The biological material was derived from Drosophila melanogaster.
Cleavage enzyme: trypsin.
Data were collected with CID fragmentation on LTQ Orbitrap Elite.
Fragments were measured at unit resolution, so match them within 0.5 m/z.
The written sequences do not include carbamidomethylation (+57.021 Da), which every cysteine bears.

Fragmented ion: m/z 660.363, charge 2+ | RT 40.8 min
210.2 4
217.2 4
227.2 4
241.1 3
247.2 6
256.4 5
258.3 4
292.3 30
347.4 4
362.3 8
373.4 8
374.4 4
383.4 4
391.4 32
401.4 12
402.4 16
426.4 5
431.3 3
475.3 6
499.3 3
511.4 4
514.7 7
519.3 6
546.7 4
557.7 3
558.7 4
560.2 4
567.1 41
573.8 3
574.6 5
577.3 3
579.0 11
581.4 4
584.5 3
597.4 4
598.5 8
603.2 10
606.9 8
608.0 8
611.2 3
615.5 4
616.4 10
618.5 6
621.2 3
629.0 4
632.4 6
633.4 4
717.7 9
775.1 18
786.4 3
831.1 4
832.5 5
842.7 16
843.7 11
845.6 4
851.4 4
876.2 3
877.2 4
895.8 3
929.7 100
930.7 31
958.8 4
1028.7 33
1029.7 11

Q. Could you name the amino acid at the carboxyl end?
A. K, lysine.

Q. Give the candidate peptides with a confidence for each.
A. YKVPDEILSQK
How sure: 99%
Alternative assignments: none

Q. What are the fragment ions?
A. y3 = 362.3 | y4 = 475.3 | y6 = 717.7 | y7 = 832.5 | y8 = 929.7 | y9 = 1028.7 | y10^2 = 579.0 | b2 = 292.3 | b3 = 391.4 | b7 = 845.6 | b8 = 958.8 | y2-NH3 = 258.3 | b3-H2O = 373.4 | y8 iso1 = 930.7 | y9 iso1 = 1029.7